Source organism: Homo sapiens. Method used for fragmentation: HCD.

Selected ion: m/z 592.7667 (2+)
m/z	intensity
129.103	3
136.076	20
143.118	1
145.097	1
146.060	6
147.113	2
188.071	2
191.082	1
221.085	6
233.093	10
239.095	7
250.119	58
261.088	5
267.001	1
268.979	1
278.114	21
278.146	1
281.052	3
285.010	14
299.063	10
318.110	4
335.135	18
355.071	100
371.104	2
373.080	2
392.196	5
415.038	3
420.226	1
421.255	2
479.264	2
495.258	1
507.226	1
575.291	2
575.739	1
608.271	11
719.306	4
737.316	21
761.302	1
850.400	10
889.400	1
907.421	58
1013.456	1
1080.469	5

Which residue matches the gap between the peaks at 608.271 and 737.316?
The gap comes to 129.045. The residue that fits is glutamate (E), residue mass 129.043.

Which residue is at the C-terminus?
K (lysine).

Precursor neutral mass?
The value is 1183.519 Da, the product of (m/z − 1.00728) and 2.

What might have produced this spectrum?
NYGLETDNMK, almost certain, 99%

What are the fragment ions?
147.113,y1
392.196,y3
507.226,y4
608.271,y5
737.316,y6
850.400,y7
907.421,y8
278.114,b2
335.135,b3
129.103,y1-H2O
719.306,y6-H2O
261.088,b2-NH3
318.110,b3-NH3
250.119,a2
136.076,immonium Y

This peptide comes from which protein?
CNK3/IPCEF1 fusion protein (CNK3/IPCEF1, G9CGD6), residues 73 to 82; number of other genes with the same peptide: 1.

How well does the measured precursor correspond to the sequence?
Theory gives m/z 592.7662; the error is then +0.8 ppm.